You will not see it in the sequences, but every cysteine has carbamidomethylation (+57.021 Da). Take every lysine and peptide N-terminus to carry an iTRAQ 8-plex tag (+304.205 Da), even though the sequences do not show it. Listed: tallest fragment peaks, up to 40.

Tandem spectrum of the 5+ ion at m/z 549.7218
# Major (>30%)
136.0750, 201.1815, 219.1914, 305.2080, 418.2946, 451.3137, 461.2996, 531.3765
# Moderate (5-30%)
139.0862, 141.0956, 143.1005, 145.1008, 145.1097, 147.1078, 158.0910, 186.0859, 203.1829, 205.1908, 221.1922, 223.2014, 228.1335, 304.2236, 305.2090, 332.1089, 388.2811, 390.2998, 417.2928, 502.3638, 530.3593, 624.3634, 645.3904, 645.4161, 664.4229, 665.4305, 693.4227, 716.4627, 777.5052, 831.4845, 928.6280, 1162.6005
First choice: IINADSEDPKYIINVK (prob. 99%)
Modified residues: only the fixed ones; Formula: C103[13C]21H206N29[15N]3O36; Matched intensity: 44%; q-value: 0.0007; Protein match: 26S proteasome regulatory subunit 7 (Psmc2, P46471); Position in protein: 101-116; Protein's organism: Mus musculus; Measured neutral mass: 2743.573 Da; Order taken from the database: S6-D8, P9-I12, N14-V15
Fragment matches: 418.29 -> b1, 451.31 -> y1, 136.08 -> immonium Y, 531.38 -> b2, 645.42 -> b3, 664.42 -> y3, 390.30 -> a1, 693.42 -> int(PKY), 305.21 -> whole tag, 777.51 -> y4, 1162.60 -> b8, 831.48 -> b5, 716.46 -> b4, 332.11 -> int(DSE)

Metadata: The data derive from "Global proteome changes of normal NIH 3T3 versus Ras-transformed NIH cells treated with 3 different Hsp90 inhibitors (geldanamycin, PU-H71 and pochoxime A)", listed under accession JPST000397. The sample was obtained from Mus musculus. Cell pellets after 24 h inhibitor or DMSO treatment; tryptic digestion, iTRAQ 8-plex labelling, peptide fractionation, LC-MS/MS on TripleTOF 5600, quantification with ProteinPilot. Experimental condition: material: cultured fibroblast cells; time: 24 h treatment; medium: DMEM with 10% fetal bovine serum; mixed in run: normal NIH-3T3 and Ras-transformed NIH-3T3 cells treated with vehicle (DMSO), geldanamycin, PU-H71 or pochoxime A. Proteolysis: trypsin. Mass spectrometer used: TripleTOF 5600.